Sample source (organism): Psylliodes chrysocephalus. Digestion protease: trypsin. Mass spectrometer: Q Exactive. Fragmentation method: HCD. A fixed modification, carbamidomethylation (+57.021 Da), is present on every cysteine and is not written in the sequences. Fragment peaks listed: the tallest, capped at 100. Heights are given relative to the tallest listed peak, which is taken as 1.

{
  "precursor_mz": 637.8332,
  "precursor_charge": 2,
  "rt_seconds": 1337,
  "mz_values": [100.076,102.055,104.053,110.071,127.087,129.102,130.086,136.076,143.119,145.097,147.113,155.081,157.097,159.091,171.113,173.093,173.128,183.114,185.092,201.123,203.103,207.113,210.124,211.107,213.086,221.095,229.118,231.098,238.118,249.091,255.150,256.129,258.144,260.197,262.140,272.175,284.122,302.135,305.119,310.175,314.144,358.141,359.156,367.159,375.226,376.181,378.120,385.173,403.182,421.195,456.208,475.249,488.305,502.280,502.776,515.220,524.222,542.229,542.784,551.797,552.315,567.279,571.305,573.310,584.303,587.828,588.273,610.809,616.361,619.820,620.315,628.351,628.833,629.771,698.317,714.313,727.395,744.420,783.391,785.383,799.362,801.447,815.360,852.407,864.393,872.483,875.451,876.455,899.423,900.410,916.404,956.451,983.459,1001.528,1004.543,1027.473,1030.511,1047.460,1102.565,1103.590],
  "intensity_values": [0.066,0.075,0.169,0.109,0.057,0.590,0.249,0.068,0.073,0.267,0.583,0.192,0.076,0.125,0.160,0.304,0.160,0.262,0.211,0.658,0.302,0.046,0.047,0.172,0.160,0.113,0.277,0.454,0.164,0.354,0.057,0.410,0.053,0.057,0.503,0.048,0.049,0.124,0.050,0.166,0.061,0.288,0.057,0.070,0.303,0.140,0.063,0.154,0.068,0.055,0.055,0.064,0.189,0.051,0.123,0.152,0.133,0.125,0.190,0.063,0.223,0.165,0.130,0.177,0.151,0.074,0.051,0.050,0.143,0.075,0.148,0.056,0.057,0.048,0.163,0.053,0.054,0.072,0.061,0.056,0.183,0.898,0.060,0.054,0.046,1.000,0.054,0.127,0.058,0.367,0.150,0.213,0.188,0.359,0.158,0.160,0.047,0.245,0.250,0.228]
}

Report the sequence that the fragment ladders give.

Taking the precursor at m/z 637.8332 with its charge of 2+, we get a neutral mass of 1273.652 Da.

y ladder from the C-terminus, baseline water + proton = 19.018:
y1 147.113: +128.095 = K
y2 262.140: +115.027 = D
y3 375.226: +113.086 = L/I
y4 488.305: +113.079 = L/I
y5 616.361: +128.056 = Q
y6 744.420: +128.059 = Q
y7 801.447: +57.027 = G
y8 872.483: +71.036 = A
y9 1001.528: +129.045 = E
y10 1102.565: +101.037 = T
Remaining mass between the last y ion and MH+: 172.09 = a gap that fits A + T (order open)

b series, read from the N-terminus, beginning at a proton (1.007):
b2 173.093: +172.086 = a gap that fits A + T (order open)
b4 403.182: +230.089 = a gap that fits E + T, or M + V (order open)

Result: <gap 172.086>TEAGQQLLDK, incomplete where a mass is shown. L is written for L/I.

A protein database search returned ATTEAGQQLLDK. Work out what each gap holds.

- AT: calculated 172.085, observed 172.086
Peptide mass: 1273.651 Da (calculated).

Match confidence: 99%
Peak labels: 102.055 = Imm-E | 129.102 = y1-H2O | 130.086 = y1-NH3 | 145.097 = a2 | 147.113 = y1 | 155.081 = b2-H2O | 173.093 = b2 | 256.129 = b3-H2O | 262.140 = y2 | 284.122 = int(TEA-H2O) | 302.135 = int(TEA) | 314.144 = int(GQQ) | 359.156 = int(TEAG) | 375.226 = y3 | 385.173 = b4-H2O | 403.182 = b4 | 456.208 = b5-H2O | 488.305 = y4 | 542.784 = y10-H2O++ | 551.797 = y10++ | 616.361 = y5 | 628.833 = precursor-H2O++ | 727.395 = y6-NH3 | 744.420 = y6 | 801.447 = y7 | 872.483 = y8 | 1001.528 = y9 | 1102.565 = y10
Probably co-isolated: EVM(ox)TTMEQYK/2 at m/z 638.28, with 229.118 = b2 | 310.175 = y2 | 567.279 = y4 | 698.317 = y5 | 799.362 = y6 | 900.410 = y7